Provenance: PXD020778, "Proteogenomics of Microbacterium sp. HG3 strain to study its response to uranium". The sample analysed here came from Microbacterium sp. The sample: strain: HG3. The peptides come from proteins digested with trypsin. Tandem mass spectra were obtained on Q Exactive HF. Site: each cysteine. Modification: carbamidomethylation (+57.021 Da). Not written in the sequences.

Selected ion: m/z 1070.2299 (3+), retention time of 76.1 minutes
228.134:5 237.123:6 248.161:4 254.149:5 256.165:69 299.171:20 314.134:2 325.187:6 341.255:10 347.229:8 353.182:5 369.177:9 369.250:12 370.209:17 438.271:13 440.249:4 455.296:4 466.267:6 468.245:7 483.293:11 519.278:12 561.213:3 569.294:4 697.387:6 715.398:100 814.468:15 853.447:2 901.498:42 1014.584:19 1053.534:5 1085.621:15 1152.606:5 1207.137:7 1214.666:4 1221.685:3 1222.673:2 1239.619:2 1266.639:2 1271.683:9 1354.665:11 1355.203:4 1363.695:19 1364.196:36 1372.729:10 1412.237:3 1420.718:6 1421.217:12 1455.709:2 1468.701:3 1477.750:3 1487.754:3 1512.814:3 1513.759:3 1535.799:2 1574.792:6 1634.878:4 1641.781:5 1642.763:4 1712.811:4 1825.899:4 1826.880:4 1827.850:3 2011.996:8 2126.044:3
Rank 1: AIALNPTDGIVRGQEVSDTGEAISVPVGDVTK - 99%
PTMs: none
Chemical formula: C137H230N38O50
Mass error: +1.7 ppm
Explained intensity: 80%
Bond coverage: 19 of 31
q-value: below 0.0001
Order not fixed by the main ion series: A1-A3, P6-D8, I10-R12, G13-V16, P26-V27, G28-D29, T31-K32
Annotation:
228.13  internal LN
248.16  y2
254.15  internal PVG
256.17  b3
299.17  internal ALN
314.13  internal PTD
325.19  internal LNP
341.26  a4
347.23  y3
369.18  internal PVGD
369.25  b4
455.30  a5
466.27  b5-17
468.25  internal PVGDV
483.29  b5
519.28  y5
569.29  internal PVGDVT
697.39  y7-18
715.40  y7
814.47  y8
853.45  b9
901.50  y9
1014.58  y10
1053.53  b21-18^2+
1085.62  y11
1207.14  y24^2+
1214.67  y12
1221.69  b12
1271.68  y13
1363.70  y27^2+
1364.20  y27^2+ iso1
1372.73  y14
1420.72  y28^2+
1421.22  y28^2+ iso1
1487.75  y15
1574.79  y16
1634.88  b16